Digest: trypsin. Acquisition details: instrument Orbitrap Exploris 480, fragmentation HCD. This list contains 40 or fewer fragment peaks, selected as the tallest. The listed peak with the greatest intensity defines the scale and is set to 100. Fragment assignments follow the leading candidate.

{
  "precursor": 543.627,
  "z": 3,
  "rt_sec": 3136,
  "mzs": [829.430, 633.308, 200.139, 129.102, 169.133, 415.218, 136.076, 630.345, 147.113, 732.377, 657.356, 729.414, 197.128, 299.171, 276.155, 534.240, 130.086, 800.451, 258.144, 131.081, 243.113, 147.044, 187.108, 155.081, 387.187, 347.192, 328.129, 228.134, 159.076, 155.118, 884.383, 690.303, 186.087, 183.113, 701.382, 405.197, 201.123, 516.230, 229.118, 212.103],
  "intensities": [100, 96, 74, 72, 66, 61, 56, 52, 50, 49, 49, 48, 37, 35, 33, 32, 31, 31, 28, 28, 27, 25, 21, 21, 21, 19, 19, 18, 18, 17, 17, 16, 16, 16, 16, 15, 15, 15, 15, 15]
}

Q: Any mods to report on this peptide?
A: None.

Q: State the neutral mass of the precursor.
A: 1627.859 Da, found by subtracting 1.00728 from the m/z and multiplying the difference by 3.

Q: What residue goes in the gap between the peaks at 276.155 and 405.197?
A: It works out to 129.042, which fits glutamate (E) (residue mass 129.043).

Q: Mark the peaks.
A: 147.113 (y(1)), 276.155 (y(2)), 405.197 (y(3)), 534.240 (y(4)), 633.308 (y(5)), 732.377 (y(6)), 829.430 (y(7)), 415.218 (y(7) 2+), 159.076 (b(2)), 630.345 (b(6)), 729.414 (b(7)), 800.451 (b(8)), 129.102 (y(1)-H2O), 130.086 (y(1)-NH3), 258.144 (y(2)-H2O), 387.187 (y(3)-H2O), 516.230 (y(4)-H2O), 131.081 (a(2)), 169.133 (int PV-CO), 197.128 (int PV), 201.123 (int EV-CO), 229.118 (int EV)

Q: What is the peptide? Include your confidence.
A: {"SATKLEVAPVVEEEK": "99%"}

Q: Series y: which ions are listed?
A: y1, y2, y3, y4, y5, y6 and y7.

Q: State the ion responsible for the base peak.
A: m/z 829.430 represents y(7), namely the last 7 residues (PVVEEEK), charge 1+.